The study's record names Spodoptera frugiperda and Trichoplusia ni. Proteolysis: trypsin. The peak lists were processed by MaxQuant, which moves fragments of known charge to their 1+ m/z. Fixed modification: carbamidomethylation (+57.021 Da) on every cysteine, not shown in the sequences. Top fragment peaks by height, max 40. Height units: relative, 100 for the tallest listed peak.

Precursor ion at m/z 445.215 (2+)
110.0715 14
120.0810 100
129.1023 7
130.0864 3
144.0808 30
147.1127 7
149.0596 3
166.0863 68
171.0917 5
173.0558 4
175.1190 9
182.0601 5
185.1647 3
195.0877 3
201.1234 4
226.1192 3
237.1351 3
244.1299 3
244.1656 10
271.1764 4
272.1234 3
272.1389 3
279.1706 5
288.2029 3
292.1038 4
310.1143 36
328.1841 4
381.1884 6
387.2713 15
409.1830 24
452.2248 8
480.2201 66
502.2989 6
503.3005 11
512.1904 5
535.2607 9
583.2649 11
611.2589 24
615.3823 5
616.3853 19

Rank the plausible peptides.
- DGHVAMLF (confidence 99%)

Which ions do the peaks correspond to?
120.0810 is F immonium; 166.0863 is y1; 480.2201 is b5; 310.1143 is b3; 611.2589 is b6; 409.1830 is b4; 110.0715 is H immonium; 583.2649 is a6; 452.2248 is a5; 381.1884 is a4; 279.1706 is y2; 292.1038 is b3-18; 173.0558 is b2; 195.0877 is int. GH; 237.1351 is int. HV

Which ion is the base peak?
m/z 120.0810 corresponds to F immonium, i.e. the immonium ion of phenylalanine.